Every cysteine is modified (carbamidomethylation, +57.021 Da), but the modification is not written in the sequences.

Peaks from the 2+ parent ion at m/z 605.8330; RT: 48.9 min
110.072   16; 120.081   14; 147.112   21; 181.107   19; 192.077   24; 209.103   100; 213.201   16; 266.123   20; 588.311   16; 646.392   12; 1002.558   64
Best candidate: AHGLGEPVGFVK
Estimated confidence: 0.90
Runners-up: -
Modified residues: none | Calculated monoisotopic mass: 1209.6506 Da | Mass error: +0.7 ppm | Explained intensity: 83% | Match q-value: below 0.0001 | Residues whose order the peaks leave open: A1-H2, L4-E6, P7-V11
Fragment matches: 147.112 (y1) | 646.392 (y6) | 1002.558 (y10) | 209.103 (b2) | 266.123 (b3) | 181.107 (a2) | 110.072 (immonium H) | 120.081 (immonium F)

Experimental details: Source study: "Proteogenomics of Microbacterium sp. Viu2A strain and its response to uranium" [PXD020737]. The sample was taken from Microbacterium sp. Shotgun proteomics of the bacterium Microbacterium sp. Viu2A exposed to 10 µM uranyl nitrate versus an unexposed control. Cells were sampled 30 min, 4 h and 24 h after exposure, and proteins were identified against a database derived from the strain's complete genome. Sample details: strain: Viu2A. Enzyme used for proteolysis: trypsin. The measurements were made on Q Exactive HF.